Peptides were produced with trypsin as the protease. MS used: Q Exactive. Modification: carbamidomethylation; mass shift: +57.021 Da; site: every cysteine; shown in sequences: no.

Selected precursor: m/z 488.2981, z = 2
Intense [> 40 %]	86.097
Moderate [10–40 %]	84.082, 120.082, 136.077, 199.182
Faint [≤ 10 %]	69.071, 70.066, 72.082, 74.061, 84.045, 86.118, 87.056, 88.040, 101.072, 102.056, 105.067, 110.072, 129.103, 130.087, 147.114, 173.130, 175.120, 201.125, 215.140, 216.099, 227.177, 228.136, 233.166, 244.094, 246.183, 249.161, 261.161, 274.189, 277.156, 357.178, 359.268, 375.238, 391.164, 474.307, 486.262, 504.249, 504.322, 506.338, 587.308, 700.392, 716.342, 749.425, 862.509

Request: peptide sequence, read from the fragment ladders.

Charge 2+ and m/z 488.2981 put the neutral mass of the precursor at 974.582 Da.

y-ion series, C-terminus onward, starting at 19.018 (water plus a proton):
y1 147.114: +128.096 = K
y2 246.183: +99.069 = V
y3 359.268: +113.085 = L/I
y4 506.338: +147.070 = F
y6 749.425: +243.087 = a mass that would fit D + Q, or E + N, or G + W
y7 862.509: +113.084 = L/I
Going from the last y ion to the whole peptide (MH+): 113.08 = L/I

Combined: LL[243.087]FLVK. These steps give only the mass of each gap. Read L as L or I.

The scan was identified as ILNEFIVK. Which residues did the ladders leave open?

- NE: calculated 243.086, observed 243.087
The peptide's calculated mass is 974.580 Da.

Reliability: very high, 99%
Peaks accounted for:
72.082 → imm. V
84.045 → imm. E-H2O
84.082 → imm. K-NH3
86.097 → imm. L/I
87.056 → imm. N
102.056 → imm. E
120.082 → imm. F
129.103 → y1-H2O
130.087 → y1-NH3
147.114 → y1
199.182 → a2
216.099 → int. NE-CO
227.177 → b2
228.136 → int. LN
233.166 → int. FI-CO
244.094 → int. NE
246.183 → y2
261.161 → int. FI
357.178 → int. LNE
359.268 → y3
391.164 → int. NEF
504.249 → int. LNEF
506.338 → y4
749.425 → y6
862.509 → y7